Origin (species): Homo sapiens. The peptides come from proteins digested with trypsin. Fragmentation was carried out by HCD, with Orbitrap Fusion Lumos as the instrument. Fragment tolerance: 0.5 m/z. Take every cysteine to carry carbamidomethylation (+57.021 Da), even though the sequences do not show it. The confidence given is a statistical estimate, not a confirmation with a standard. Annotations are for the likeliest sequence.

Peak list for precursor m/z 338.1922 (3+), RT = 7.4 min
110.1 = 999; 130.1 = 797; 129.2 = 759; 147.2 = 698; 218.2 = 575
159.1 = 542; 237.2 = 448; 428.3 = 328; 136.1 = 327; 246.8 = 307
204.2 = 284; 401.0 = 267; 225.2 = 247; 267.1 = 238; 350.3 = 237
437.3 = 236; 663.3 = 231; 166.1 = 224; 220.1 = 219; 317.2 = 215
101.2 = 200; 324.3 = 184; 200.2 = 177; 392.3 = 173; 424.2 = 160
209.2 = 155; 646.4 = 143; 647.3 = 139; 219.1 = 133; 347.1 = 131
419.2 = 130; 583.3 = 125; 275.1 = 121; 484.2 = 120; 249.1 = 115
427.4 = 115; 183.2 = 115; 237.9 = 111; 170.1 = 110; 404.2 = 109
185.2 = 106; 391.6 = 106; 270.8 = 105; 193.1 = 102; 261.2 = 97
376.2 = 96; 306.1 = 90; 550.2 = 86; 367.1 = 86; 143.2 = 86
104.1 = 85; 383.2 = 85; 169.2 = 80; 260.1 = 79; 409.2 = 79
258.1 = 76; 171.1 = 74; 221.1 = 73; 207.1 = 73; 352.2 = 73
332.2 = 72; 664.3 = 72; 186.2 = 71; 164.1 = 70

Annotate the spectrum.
{"147.2": "y1 +K", "218.2": "y2 +A", "317.2": "y3 +V", "159.1": "y3^2+", "663.3": "y6 +SMQ", "401.0": "y7^2+ +H", "350.3": "b3 +LVH", "437.3": "b4 +S", "129.2": "y1-18", "130.1": "y1-17", "200.2": "y2-18", "419.2": "b4-18", "185.2": "a2", "104.1": "imm(M)", "110.1": "imm(H)", "664.3": "y6 isotope"}

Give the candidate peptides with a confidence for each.
LVHSMQVAK (confidence 99%)